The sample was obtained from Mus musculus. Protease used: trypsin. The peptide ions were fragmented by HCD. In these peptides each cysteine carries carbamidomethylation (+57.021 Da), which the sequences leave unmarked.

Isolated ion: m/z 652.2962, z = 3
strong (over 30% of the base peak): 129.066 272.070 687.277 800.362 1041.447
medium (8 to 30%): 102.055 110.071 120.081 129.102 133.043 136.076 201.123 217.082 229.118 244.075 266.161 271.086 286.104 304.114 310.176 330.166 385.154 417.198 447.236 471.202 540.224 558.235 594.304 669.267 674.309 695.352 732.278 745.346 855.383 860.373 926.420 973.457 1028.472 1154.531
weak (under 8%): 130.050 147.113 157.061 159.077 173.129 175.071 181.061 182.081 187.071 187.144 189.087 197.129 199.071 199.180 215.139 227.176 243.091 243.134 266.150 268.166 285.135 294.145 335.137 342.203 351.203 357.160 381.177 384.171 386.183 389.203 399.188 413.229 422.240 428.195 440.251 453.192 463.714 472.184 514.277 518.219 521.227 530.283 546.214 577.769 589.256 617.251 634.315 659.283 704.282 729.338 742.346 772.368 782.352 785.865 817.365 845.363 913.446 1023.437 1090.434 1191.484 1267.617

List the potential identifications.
{"(pyro)-QCLSSELLDACTFHKY": "very strong"}

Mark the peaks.
y8: 1041.447
b2: 272.070
y3: 447.236
y7: 926.420
y9: 1154.531
immonium H: 110.071
a2: 244.075
y2: 310.176
y6: 855.383
immonium E: 102.055
int. SSE: 304.114
int. SSE-18: 286.104
y5: 695.352
immonium C(cam): 133.043
int. LSSE: 417.198
int. SEL: 330.166
b3: 385.154
immonium Y: 136.076
y4: 594.304
immonium F: 120.081
y9^2: 577.769
y7^2: 463.714
y10^2: 634.315
y10: 1267.617
int. TFH: 386.183
y8^2: 521.227
b4: 472.184
int. LLD: 342.203
int. TFHK: 514.277
int. CTFH: 546.214
y6^2: 428.195
y13^2: 785.865
a3: 357.160
y8-18: 1023.437
int. FHK: 413.229
y1: 182.081
y12^2: 742.346

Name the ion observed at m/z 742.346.
mz=742.346; ion=y12^2; description=the last 12 residues (SELLDACTFHKY), charge 2+

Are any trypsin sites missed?
Missed cleavages: 1; C-terminal to K15.